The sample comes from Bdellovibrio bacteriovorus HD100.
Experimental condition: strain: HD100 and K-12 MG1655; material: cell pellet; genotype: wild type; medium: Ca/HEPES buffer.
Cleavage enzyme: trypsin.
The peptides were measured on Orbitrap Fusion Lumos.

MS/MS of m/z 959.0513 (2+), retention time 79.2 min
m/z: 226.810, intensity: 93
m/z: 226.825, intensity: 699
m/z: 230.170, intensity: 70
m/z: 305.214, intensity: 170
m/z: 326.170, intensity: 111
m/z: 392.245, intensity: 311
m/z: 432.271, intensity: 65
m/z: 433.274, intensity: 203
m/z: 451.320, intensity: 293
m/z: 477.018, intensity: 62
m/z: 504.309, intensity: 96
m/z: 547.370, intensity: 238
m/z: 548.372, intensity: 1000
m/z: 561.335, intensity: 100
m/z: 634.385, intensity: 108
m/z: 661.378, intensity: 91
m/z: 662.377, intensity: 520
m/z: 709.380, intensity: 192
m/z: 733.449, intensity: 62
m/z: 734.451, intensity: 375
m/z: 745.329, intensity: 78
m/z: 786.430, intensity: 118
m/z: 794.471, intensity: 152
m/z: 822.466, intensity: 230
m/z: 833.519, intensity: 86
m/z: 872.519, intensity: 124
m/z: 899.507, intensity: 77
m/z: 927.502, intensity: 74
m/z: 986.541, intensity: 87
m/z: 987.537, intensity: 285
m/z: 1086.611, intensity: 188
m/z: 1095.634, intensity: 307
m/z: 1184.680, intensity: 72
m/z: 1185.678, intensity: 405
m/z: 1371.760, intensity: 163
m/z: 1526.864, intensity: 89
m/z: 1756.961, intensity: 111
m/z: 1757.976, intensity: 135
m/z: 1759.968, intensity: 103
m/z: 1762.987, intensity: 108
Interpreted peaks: y1 +K(tmtpro) at 451.320, y4 +GYD at 786.430, y5 +I at 899.507, y7 +PV at 1095.634, b1 +(tmtpro)-S at 392.245, b4 +PYG at 709.380, b5 +I at 822.466, a5 at 794.471, intact tag at 305.214
Putative IDs:
* (tmtpro)-SPYGIPVIGYDK(tmtpro) | confident
Monoisotopic mass: 1916.0904 Da | Error: -1.3 ppm | Species: Bdellovibrio bacteriovorus | Precursor neutral mass: 1916.088 Da